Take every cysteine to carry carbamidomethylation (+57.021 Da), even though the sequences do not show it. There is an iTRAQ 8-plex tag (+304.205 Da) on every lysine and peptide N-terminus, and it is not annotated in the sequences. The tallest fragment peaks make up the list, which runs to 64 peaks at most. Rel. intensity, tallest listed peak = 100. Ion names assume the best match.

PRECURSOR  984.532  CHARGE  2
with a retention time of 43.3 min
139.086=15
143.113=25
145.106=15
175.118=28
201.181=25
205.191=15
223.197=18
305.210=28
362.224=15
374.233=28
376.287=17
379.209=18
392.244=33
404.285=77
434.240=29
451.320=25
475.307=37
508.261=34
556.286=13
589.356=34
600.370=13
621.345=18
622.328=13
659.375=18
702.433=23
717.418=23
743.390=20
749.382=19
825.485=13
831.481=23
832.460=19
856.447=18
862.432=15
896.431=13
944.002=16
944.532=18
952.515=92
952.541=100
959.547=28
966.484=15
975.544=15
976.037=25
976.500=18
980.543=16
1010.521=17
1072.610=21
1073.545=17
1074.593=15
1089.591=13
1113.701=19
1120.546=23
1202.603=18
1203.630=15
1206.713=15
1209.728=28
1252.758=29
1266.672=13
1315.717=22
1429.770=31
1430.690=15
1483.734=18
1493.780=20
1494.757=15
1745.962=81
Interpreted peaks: 175.118: y1 +R | 379.209: y3 +FG | 508.261: y4 +E | 621.345: y5 +L | 749.382: y6 +Q | 896.431: y7 +M(+15.99) | 404.285: b1 +V | 589.356: b3 +AN | 702.433: b4 +L | 831.481: b5 +E | 959.547: b6 +Q | 1072.610: b7 +L | 1120.546: y9-NH3 | 376.287: a1 | 975.544: precursor-H2O²⁺ | 305.210: tag ion | 976.037: precursor-H2O²⁺+i
Putative peptide: VANLEQLM(+15.99)QLEFGR, very strong, 99%
Formula: C79[13C]7H142N23[15N]O26S; Monoisotopic mass: 1967.0453 Da; Bonds covered: 11 of 13; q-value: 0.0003; Source protein: Collagen type VI alpha 3 chain (COL6A3, A0ABI7X184); Position in protein: 1779-1792; Organism: Felis catus; Order not fixed by the main ion series: A2-N3, F12-G13

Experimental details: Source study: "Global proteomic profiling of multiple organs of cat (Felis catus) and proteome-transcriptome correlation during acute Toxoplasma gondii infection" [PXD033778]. The sample derives from Felis catus. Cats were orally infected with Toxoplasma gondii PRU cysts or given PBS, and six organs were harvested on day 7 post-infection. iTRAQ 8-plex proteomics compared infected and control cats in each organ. Conditions of this sample: time: 7 days post-infection. Proteins were subjected to digestion with trypsin. Note that the instrument was TripleTOF 5600.